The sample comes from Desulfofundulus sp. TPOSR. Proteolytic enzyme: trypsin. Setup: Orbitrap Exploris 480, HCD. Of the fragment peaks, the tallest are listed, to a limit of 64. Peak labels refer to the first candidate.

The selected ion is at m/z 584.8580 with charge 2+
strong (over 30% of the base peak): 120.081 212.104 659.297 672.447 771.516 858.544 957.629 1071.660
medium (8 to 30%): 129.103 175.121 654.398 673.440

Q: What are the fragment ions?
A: 858.544 [y8], 212.104 [b2], 672.447 [y6], 771.516 [y7], 1071.660 [y10], 175.121 [y1]

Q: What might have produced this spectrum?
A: PNVSVIVATIR
Conf.: 99%

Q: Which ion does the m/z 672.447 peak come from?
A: Peak m/z 672.447 -> y6: the last 6 residues (IVATIR), charge 1+.

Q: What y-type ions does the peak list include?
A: y1, y6, y7, y8 and y10.

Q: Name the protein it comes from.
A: Formate--tetrahydrofolate ligase (fhs, A0A1M6DXT7, Desulfofundulus thermosubterraneus), residues 343 to 353.